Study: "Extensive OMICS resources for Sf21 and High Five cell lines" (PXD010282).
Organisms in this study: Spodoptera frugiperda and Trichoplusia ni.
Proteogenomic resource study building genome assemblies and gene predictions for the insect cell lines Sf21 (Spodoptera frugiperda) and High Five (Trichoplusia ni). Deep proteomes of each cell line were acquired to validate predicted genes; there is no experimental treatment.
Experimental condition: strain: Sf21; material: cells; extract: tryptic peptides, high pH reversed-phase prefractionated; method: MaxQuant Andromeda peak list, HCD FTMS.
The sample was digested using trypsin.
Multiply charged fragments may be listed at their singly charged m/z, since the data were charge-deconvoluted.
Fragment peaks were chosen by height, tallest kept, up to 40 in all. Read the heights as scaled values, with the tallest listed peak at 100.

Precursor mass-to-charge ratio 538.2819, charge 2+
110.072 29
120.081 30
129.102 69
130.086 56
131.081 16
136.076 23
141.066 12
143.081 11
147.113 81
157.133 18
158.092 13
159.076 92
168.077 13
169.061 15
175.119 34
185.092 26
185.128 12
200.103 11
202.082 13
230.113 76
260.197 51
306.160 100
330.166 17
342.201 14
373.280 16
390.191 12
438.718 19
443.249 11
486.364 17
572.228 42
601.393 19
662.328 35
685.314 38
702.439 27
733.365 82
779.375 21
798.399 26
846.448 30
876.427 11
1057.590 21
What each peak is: 131.081 = a2; 141.066 = b2-H2O; 158.092 = y1-NH3; 159.076 = b2; 175.119 = y1; 230.113 = b3; 306.160 = y2; 662.328 = y5; 733.365 = y6; 846.448 = y7
Leading candidate: TGALAQIDMR, probability 99%
Modifications: none
Elemental formula: C44H78N14O15S
Calculated mass: 1074.5492 Da
Backbone bonds with an ion: 6 of 9
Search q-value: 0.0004